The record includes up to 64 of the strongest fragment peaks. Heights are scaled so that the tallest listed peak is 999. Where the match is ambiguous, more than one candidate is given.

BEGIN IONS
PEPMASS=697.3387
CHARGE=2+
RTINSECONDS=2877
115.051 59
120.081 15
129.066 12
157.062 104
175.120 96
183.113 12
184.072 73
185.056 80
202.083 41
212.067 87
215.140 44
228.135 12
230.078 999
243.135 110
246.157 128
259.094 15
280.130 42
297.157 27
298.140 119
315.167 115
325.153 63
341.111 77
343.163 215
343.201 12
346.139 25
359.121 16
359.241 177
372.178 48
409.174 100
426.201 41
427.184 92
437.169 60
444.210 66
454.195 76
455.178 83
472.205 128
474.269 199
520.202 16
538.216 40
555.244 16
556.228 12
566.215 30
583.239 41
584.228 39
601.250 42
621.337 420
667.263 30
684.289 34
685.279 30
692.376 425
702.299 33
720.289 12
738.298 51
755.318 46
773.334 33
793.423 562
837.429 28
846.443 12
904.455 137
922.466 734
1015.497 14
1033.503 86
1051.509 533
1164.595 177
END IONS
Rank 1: NN[Deamidated]LEETAFDIAR
Confidence: weak
Other candidates: N[Deamidated]NLEETAFDIAR (weak)
The peaks do not settle the modification site.
Protein's organism: Homo sapiens | Precursor neutral mass: 1392.663 Da
Matched peaks (top candidate): y1 +R at 175.120; y2 +A at 246.157; y3 +I at 359.241; y4 +D at 474.269; y5 +F at 621.337; y6 +A at 692.376; y7 +T at 793.423; y8 +E at 922.466; y9 +E at 1051.509; y10 +L at 1164.595; b2 +NN[Deamidated] at 230.078; b3 +L at 343.163; b4 +E at 472.205; b5 +E at 601.250; b6 +T at 702.299; b7 +A at 773.334; y8-H2O at 904.455; y9-H2O at 1033.503; b2-H2O at 212.067; b3-H2O at 325.153; b4-H2O at 454.195; b4-NH3 at 455.178; b5-H2O at 583.239; b5-NH3 at 584.228; b6-H2O at 684.289; b7-H2O at 755.318; a2 at 202.083; a3 at 315.167; a4 at 444.210; LE-CO internal at 215.140; LE internal at 243.135; EE internal at 259.094; LEE internal at 372.178; F immonium at 120.081

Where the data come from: The sample was sourced from Homo sapiens. The protein sample was treated with trypsin for digestion. Fragmentation by HCD.